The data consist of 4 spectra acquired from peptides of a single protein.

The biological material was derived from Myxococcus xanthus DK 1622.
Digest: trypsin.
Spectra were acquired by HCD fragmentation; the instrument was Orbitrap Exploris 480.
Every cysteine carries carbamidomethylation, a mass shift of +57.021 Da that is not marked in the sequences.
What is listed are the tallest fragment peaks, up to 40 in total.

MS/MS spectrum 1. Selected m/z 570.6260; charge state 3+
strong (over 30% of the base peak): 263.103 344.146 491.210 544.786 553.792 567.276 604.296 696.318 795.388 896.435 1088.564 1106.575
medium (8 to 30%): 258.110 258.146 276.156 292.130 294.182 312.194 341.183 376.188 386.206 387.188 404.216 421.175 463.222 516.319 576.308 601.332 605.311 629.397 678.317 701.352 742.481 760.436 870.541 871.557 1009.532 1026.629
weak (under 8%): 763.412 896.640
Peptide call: DIDFLPLTVEYQEK (99%)
Fragment annotation: 258.110 internal-QE, 258.146 y2-H2O, 263.103 internal-DF, 276.156 y2, 292.130 internal-YQ, 294.182 internal-PLT-H2O, 312.194 internal-PLT, 344.146 b3, 376.188 internal-IDF, 386.206 y3-H2O, 387.188 y3-NH3, 404.216 y3, 421.175 internal-EYQ, 463.222 a4, 491.210 b4, 544.786 y9-H2O(2+), 553.792 y9(2+), 567.276 y4, 576.308 a5, 601.332 y10-H2O(2+), 604.296 b5, 678.317 y5-H2O, 696.318 y5, 701.352 b6, 795.388 y6, 896.435 y7, 1009.532 y8, 1088.564 y9-H2O, 1106.575 y9

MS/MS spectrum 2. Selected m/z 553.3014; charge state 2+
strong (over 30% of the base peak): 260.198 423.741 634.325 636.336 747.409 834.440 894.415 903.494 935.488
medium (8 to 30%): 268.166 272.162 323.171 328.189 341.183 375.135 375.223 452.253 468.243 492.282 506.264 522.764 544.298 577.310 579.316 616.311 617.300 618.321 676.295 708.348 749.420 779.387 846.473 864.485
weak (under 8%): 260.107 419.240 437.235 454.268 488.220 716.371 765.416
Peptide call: GITSIQMDIK (99%)
Fragment annotation: 260.107 internal-QM, 260.198 y2, 272.162 b3, 341.183 b4-H2O, 375.135 internal-QMD, 375.223 y3, 454.268 b5-H2O, 468.243 y8(2+), 488.220 internal-IQMD, 506.264 y4, 544.298 precursor-H2O(2+), 616.311 y5-H2O, 617.300 y5-NH3, 634.325 y5, 747.409 y6, 834.440 y7, 935.488 y8

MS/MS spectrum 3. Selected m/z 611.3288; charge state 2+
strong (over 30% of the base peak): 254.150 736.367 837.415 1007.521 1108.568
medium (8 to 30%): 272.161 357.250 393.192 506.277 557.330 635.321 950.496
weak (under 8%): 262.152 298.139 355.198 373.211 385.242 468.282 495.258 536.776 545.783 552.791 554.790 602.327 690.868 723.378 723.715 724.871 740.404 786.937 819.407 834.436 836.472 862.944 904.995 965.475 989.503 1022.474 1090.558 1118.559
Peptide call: ITGLTTEIMSR (99%)
Fragment annotation: 254.150 b3-H2O, 262.152 y2, 272.161 b3, 357.250 a4, 373.211 internal-TGLT, 385.242 b4, 393.192 y3, 468.282 b5-H2O, 495.258 y9-H2O(2+), 506.277 y4, 545.783 y10-H2O(2+), 554.790 y10(2+), 602.327 precursor-H2O(2+), 635.321 y5, 736.367 y6, 819.407 y7-H2O, 837.415 y7, 950.496 y8, 989.503 y9-H2O, 1007.521 y9, 1090.558 y10-H2O, 1108.568 y10

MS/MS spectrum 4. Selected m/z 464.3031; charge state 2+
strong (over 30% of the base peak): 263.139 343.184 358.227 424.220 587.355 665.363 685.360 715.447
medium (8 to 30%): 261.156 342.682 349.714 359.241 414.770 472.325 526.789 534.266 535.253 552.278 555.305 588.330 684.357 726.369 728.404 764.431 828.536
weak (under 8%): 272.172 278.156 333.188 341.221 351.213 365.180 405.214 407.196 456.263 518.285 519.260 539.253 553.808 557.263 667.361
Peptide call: VIKDIIAR (99%)
Fragment annotation: 349.714 y6-NH3(2+), 358.227 y6(2+), 359.241 y3, 414.770 y7(2+), 472.325 y4, 587.355 y5, 715.447 y6, 828.536 y7

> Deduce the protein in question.
Polyribonucleotide nucleotidyltransferase (pnp, Q1DAM1).

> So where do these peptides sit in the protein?
DIDFLPLTVEYQEK (49-62), GITSIQMDIK (501-510), ITGLTTEIMSR (511-521), VIKDIIAR (575-582).

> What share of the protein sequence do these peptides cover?
43 out of 722 residues (6%).